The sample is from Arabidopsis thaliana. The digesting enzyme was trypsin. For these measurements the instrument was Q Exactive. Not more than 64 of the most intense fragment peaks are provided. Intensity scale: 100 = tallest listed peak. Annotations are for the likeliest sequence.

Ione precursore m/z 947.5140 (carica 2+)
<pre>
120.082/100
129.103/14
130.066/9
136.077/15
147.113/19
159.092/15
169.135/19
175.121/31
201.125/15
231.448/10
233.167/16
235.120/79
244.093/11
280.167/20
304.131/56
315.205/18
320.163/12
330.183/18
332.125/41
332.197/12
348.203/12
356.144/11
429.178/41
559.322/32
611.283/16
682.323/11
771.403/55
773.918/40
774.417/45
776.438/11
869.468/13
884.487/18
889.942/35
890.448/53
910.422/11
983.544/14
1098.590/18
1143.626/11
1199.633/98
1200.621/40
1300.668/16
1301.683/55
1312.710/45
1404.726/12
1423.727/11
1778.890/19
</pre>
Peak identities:
mz,ion
175.121,y1
559.322,y5
771.403,y7
884.487,y8
1098.590,y10
1199.633,y11
1312.710,y12
773.918,y14++
330.183,b3-H2O
348.203,IPH internal
120.082,immonium F
774.417,y14++ iso1
Likeliest peptide: FSIPHITDVLPDAEAIR
Estimated probability: 0.99
Calculated mass: 1892.9996 Da | Backbone bonds with an ion: 8 of 16 | Stretches of unproven order: F1-I3, P4-H5, D8-V9, P11-D12, A13-I16